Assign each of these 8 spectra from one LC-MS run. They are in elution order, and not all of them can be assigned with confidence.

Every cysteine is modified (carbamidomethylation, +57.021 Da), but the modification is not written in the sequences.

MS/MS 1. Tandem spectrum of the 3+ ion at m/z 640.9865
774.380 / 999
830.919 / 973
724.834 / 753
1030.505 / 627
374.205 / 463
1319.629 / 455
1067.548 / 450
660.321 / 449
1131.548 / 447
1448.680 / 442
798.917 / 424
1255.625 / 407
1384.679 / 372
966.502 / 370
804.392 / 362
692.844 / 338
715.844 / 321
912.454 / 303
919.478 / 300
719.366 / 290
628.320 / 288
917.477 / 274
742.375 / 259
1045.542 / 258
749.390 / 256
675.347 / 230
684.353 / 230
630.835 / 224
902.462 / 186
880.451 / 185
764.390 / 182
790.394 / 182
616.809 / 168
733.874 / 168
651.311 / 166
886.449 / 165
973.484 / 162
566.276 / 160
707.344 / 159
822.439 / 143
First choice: PYLVESTTGSHDLQM[Oxidation]VK, probability 98%
Precursor error: +4.1 ppm
Fragment annotation: 374.205 = b3; 566.276 = y10^2; 616.809 = y11^2; 628.320 = y12-CH4SO^2; 651.311 = y12-H2O^2; 660.321 = y12^2; 692.844 = y13-CH4SO^2; 715.844 = y13-H2O^2; 724.834 = y13^2; 742.375 = y14-CH4SO^2; 749.390 = y6; 774.380 = y14^2; 790.394 = b7; 798.917 = y15-CH4SO^2; 830.919 = y15^2; 880.451 = y16-CH4SO^2; 886.449 = y7; 912.454 = y16^2; 966.502 = y9-CH4SO; 973.484 = y8; 1030.505 = y9; 1067.548 = y10-CH4SO; 1131.548 = y10; 1319.629 = y12; 1384.679 = y13-CH4SO; 1448.680 = y13

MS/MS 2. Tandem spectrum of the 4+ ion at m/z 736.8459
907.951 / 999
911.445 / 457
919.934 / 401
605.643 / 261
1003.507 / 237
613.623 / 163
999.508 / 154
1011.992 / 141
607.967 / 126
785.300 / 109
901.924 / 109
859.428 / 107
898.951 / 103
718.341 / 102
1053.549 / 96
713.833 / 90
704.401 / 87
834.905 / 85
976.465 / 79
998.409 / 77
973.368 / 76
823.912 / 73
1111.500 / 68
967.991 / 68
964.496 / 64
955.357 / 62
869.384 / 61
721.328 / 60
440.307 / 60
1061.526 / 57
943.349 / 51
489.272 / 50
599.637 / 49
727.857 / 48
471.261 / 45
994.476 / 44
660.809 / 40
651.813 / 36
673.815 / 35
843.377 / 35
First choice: unidentified

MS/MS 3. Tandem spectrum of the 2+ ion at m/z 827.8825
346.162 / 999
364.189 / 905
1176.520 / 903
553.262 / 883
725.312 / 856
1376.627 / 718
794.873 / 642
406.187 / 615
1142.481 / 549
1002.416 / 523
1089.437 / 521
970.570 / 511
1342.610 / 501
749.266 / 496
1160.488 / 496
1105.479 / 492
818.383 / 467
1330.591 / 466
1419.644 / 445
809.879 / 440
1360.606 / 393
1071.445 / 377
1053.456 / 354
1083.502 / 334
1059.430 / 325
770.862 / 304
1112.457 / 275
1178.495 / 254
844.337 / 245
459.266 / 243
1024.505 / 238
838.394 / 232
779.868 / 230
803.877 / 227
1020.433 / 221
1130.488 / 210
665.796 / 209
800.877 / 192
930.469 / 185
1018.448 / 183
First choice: no confident match

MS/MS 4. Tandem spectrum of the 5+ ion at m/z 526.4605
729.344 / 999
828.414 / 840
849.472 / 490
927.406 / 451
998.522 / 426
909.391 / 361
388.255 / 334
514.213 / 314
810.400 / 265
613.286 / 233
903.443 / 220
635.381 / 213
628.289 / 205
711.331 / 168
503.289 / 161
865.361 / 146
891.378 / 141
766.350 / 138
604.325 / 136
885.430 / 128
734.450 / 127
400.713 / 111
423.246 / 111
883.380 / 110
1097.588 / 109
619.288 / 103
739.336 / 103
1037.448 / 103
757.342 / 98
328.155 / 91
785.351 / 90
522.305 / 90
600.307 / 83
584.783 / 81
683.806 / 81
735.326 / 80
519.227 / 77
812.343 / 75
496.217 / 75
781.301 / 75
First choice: SKPETGEVIGVFESLQPSDTDLGAK and an aluminium ion in place of three protons (+23.958 Da), position not fixed by the fragments, probability 40%
Fragment annotation: 328.155 = int(PET); 388.255 = y4; 503.289 = y5; 519.227 = y10-H2O^2; 584.783 = y11^2; 600.307 = b6; 604.325 = y6; 613.286 = int(PETGEV); 619.288 = y12-H2O^2; 628.289 = y12^2; 683.806 = y13-H2O^2; 711.331 = b7-H2O; 729.344 = b7; 757.342 = y14-H2O^2; 766.350 = y14^2; 810.400 = b8-H2O; 812.343 = y8-H2O; 828.414 = b8; 909.391 = y9-H2O; 927.406 = y9; 998.522 = b10; 1037.448 = y10-H2O; 1097.588 = b11

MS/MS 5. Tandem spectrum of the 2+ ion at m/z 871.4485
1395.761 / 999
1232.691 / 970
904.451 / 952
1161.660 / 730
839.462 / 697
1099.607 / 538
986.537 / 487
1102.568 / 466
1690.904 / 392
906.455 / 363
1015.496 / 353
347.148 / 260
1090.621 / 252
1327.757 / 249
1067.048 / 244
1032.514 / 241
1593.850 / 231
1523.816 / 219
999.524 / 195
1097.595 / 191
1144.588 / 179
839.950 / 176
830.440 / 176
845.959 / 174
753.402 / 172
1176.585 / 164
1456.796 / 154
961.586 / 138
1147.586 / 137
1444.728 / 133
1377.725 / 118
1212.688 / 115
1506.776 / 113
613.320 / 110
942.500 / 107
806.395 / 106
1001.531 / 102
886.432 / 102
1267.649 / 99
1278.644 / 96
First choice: M[Oxidation]AQYAAELW[Dioxidation]ELLKK, probability 25%
Fragment annotation: 753.402 = y12-H2O^2; 961.586 = y7; 1090.621 = y8; 1161.660 = y9; 1232.691 = y10; 1395.761 = y11; 1523.816 = y12

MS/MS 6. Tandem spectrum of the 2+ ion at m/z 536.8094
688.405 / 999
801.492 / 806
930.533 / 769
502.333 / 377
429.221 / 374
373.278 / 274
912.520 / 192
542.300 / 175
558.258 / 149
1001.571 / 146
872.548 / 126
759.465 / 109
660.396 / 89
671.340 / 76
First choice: AAELWELLK, probability 99%
Precursor error: +7.3 ppm
Fragment annotation: 373.278 = y3; 542.300 = int(LWEL); 558.258 = int(ELWE); 688.405 = y5; 801.492 = y6; 912.520 = y7-H2O; 930.533 = y7; 1001.571 = y8

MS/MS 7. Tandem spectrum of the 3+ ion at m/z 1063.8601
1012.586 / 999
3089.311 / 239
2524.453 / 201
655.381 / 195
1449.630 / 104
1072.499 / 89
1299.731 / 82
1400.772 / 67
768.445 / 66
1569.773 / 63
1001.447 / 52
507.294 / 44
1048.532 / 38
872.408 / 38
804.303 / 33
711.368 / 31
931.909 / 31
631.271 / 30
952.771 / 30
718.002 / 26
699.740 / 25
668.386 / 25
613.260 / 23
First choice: AINEDSELEATEM[Oxidation]PEITSSIPFLPNVTPK as its M+1 isotope, probability 85%
Fragment annotation: 613.260 = b6-NH3; 655.381 = y6; 872.408 = b8; 1001.447 = b9; 1012.586 = y9; 1072.499 = b10; 1299.731 = y12; 1400.772 = y13; 1449.630 = b13

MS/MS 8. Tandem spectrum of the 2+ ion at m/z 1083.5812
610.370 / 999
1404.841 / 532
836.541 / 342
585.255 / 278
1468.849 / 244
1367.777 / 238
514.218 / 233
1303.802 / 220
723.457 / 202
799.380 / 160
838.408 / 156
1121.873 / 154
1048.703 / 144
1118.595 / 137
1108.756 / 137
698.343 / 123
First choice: [Formyl]-QLEDALTGM[Oxidation]DLVIIPAGIPR, probability 40%
Fragment annotation: 514.218 = b4; 585.255 = b5; 610.370 = y6; 698.343 = b6; 723.457 = y7; 799.380 = b7; 836.541 = y8; 838.408 = b8-H2O; 1048.703 = y10; 1367.777 = y13

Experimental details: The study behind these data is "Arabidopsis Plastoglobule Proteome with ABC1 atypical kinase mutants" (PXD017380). The material is from Arabidopsis thaliana. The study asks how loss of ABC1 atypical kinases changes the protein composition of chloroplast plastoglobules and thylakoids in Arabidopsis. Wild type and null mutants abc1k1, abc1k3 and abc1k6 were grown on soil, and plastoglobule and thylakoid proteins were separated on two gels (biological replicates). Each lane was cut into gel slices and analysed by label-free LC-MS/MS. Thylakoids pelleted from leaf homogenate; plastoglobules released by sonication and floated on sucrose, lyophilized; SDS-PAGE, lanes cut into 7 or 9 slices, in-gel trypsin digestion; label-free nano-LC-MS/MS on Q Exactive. Sample conditions: strain: Col-0; time: 2.5 weeks growth; medium: soil, 16 hour photoperiod. enzyme=trypsin. Instrument | Q Exactive.